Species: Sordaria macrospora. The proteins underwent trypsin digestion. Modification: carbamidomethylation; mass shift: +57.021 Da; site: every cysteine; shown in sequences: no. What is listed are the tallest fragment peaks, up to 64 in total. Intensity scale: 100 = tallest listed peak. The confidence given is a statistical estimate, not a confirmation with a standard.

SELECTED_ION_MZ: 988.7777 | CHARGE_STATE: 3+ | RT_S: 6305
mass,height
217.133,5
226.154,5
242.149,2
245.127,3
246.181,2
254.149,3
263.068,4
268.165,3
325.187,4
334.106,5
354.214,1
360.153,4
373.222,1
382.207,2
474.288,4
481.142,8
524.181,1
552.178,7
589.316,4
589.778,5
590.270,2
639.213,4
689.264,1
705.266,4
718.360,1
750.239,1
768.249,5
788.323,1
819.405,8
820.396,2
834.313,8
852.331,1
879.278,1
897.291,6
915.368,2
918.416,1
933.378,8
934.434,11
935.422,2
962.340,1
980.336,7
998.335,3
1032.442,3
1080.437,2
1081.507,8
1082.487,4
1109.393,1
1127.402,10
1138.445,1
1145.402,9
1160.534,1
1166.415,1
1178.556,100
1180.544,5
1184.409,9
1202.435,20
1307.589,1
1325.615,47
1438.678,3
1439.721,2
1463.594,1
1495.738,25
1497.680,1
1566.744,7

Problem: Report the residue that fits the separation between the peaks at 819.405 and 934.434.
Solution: That is a gap of 115.029, so it matches aspartate (D) (residue mass 115.027).

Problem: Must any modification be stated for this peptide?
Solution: Yes. Modification entry: oxidation on M2 and oxidation on M4.

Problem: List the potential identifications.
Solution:
* DM[Oxidation]AM[Oxidation]ASEETFGPVAGLFPFDTEDEVVK - secure

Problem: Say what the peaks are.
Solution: y10 = 1178.556, y11 = 1325.615, y13 = 1495.738, b11 = 1202.435, y8 = 934.434, b10-18 = 1127.402, b11-18 = 1184.409, b10 = 1145.402, y7 = 819.405, y9 = 1081.507, b4 = 481.142, b9-18 = 980.336, y14 = 1566.744, b5 = 552.178, b8 = 897.291, internal-FP-28 = 217.133, y10(2+) = 589.778, b7 = 768.249, b3 = 334.106, b6 = 639.213, internal-PFDTED = 705.266, b2 = 263.068, y5 = 589.316, internal-GPVA = 325.187, internal-PFD = 360.153, y4 = 474.288, b9 = 998.335, internal-PVA = 268.165, internal-GPV = 254.149, internal-FP = 245.127, internal-AGL = 242.149, y2 = 246.181, y6 = 718.360, b8-18 = 879.278, y10-18 = 1160.534, b7-18 = 750.239, a5 = 524.181, y24-17(2+) = 1307.589

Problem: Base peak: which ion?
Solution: That peak, m/z 1178.556, is y10: the last 10 residues (PFDTEDEVVK), charge 1+.

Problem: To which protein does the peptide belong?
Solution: Succinate-semialdehyde dehydrogenase (SMACR_00212, A0A8S9A7Z7), residues 427 to 453.

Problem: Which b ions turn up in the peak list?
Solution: b2, b3, b4, b5, b6, b7, b8, b9, b10 and b11.